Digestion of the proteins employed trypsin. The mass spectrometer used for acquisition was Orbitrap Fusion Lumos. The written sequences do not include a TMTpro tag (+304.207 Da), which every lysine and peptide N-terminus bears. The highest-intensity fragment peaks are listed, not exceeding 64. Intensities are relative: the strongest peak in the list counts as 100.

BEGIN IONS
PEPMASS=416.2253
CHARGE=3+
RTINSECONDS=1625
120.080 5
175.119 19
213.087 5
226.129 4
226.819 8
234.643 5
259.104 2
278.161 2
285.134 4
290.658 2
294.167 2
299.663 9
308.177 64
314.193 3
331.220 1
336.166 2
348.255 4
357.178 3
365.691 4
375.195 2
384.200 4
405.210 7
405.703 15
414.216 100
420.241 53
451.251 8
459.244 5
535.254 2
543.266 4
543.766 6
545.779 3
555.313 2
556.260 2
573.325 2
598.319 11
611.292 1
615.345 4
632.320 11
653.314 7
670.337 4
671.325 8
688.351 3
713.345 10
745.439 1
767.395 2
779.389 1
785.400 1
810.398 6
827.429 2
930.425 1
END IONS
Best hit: DPDFHRR (prob. 99%)
Modified residues: only the fixed ones | Calculated mass: 1245.6539 Da | Precursor mass error: +0.1 ppm | Share of listed intensity explained: 83% | Bonds covered: 6 of 6 | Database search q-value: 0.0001 | Measured neutral mass: 1245.654 Da
Peak annotations:
ion	m/z
imm F	120.080
y1	175.119
PD internal	213.087
y3-NH3++	226.129
y3++	234.643
FH internal	285.134
HR internal	294.167
y4-NH3++	299.663
y4++	308.177
y2-NH3	314.193
y2	331.220
y5-NH3++	357.178
y5++	365.691
y6-H2O++	405.210
y6-NH3++	405.703
y6++	414.216
b1	420.241
y3-NH3	451.251
DFHR internal	556.260
y4-NH3	598.319
y4	615.345
b3	632.320
PDFHR internal	653.314
y5-NH3	713.345
b4	779.389
y6-NH3	810.398
y6	827.429